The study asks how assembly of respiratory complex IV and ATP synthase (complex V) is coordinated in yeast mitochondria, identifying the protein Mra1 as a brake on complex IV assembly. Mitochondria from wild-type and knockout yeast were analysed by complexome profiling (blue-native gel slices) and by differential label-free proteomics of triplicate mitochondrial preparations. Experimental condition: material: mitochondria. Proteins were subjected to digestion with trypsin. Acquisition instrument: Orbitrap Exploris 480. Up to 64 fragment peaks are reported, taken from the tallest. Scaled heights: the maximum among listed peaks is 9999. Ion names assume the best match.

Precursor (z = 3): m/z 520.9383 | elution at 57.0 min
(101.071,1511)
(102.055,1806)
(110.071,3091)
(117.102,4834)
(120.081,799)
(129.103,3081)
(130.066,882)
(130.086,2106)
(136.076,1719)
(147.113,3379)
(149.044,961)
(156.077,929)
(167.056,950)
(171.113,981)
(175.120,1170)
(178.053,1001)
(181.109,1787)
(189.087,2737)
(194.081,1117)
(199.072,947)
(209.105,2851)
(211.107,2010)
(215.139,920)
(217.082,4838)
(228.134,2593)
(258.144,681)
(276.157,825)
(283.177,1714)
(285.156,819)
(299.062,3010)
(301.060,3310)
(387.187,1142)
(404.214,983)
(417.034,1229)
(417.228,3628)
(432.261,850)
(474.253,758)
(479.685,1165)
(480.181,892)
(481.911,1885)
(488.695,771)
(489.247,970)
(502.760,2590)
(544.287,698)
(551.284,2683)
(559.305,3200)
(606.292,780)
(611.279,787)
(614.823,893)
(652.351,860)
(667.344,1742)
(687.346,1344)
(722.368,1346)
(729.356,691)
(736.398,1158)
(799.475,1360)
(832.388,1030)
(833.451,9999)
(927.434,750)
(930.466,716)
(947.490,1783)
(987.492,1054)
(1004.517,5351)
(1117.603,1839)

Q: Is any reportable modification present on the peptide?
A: Modified: yes (carbamidomethylation on K9).

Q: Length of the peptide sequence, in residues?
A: The peptide is 13 residues long.

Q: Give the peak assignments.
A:
y6+ 833.451
y8+ 1004.517
internal SE 217.082
y6++ 417.228
y1+ 147.113
y9++ 559.305
y1-H2O+ 129.103
internal SE-CO 189.087
y4+ 551.284
b2+ 228.134
y8++ 502.760
y1-NH3+ 130.086
b2-NH3+ 211.107
y9+ 1117.603
Imm-E 102.055
y7+ 947.490
y11++ 667.344
internal PK(cam) 283.177
Imm-Q 101.071
y12-H2O++ 722.368
internal PK(cam)FQE 687.346
y5+ 736.398
y3-NH3+ 387.187
y8-NH3+ 987.492
y3+ 404.214
internal LG 171.113
internal SE-H2O 199.072
y10-H2O++ 614.823
y2-NH3++ 130.066
y2+ 276.157
internal LGN 285.156
Imm-F 120.081
y7++ 474.253
y7-NH3+ 930.466
internal NPK(cam)F 544.287
y2-H2O+ 258.144

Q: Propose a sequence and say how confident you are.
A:
1) VQSELGNPK(cam)FQEK	fairly high

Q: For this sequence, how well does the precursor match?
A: Against the calculated m/z of 520.9387, the error is -0.8 ppm.